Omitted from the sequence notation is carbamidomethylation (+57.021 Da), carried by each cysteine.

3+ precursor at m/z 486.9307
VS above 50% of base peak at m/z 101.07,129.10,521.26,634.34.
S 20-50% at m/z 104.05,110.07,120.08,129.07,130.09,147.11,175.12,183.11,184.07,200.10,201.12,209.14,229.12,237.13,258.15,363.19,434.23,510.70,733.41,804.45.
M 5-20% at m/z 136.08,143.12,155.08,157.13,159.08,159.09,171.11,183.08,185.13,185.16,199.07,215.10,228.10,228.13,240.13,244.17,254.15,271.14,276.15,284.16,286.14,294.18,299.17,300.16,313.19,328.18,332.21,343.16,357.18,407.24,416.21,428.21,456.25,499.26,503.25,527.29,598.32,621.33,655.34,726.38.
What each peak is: y(1) +K 147.11, y(2) +E 276.15, y(3) +S 363.19, y(4) +A 434.23, y(5) +S 521.26, y(6) +I 634.34, y(7) +V 733.41, y(8) +A 804.45, b(2) +GA 129.07, b(3) +V 228.13, b(4) +D 343.16, b(5) +L 456.25, b(6) +A 527.29, b(7) +Q 655.34, b(8) +A 726.38, y(1)-H2O 129.10, y(1)-NH3 130.09, y(2)-H2O 258.15, y(4)-H2O 416.21, y(5)-H2O 503.25, a(2) 101.07, int AV-CO 143.12, int LA-CO 157.13, int SA 159.08, int AV 171.11, int IS-H2O 183.11, int LA 185.13, int AQ 200.10, int IS 201.12, int VD 215.10, int DL 229.12, int AQA 271.14, int AVD 286.14, int QAV 299.17, int DLA 300.16, int LAQ 313.19, int VDL 328.18
Peptide matches:
- GAVDLAQAVISASEK (confidence 99%)
Calculated mass: 1457.7726 Da; Mass error: -1.6 ppm; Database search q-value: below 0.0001; Protein match: C-1-tetrahydrofolate synthase, cytoplasmic (NCU03877, V5IKQ3); Residues: 989-1003; Observed mass: 1457.770 Da

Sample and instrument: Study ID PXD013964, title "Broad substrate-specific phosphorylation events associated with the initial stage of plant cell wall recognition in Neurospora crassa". The sample material stems from Neurospora crassa. Experimental condition: strain: FGSC 2489; genotype: wild type; medium: Vogel's salts, pre-grown on 2% sucrose; treatment: D-xylose; dose: 2 mM; time: 2 minute. The protein sample was treated with trypsin for digestion. Mass spectrometer used: Q Exactive.